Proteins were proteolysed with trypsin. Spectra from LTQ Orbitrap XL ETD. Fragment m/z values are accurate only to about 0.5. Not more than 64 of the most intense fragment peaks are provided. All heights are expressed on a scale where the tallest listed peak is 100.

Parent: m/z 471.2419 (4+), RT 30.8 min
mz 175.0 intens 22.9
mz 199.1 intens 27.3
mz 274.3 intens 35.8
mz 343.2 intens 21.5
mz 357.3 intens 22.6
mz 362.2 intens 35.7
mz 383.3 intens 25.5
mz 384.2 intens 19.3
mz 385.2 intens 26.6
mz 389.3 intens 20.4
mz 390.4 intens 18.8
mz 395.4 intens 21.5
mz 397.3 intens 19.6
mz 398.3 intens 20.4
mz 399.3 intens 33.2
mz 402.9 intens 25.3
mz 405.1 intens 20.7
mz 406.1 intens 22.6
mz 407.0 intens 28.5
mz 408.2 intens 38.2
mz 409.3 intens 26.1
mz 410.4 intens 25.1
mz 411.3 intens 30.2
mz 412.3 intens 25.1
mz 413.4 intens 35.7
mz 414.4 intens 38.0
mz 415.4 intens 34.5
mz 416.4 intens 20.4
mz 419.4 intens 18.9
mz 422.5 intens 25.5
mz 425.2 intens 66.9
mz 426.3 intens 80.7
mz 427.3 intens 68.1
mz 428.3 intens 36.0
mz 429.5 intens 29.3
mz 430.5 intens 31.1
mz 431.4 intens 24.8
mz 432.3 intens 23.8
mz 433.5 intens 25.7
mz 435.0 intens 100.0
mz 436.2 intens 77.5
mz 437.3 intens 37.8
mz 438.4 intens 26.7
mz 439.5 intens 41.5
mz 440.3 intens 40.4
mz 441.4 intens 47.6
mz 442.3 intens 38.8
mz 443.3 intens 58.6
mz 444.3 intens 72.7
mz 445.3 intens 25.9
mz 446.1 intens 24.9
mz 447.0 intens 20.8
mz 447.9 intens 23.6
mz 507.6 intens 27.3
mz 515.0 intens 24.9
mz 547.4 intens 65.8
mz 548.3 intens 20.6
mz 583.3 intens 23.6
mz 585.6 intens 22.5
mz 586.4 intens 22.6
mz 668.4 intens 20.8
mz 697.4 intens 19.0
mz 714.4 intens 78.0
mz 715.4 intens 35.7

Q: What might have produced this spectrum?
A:
  [-17.0265]-QIHIQNHTHNEPFKR | 98%

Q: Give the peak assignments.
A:
547.4	y4
362.2	b3
515.0	y8²⁺
583.3	y9²⁺
175.0	y1
668.4	b11²⁺
548.3	y4+i

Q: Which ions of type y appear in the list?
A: y1, y4, y8 and y9.

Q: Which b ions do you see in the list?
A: b3 and b11.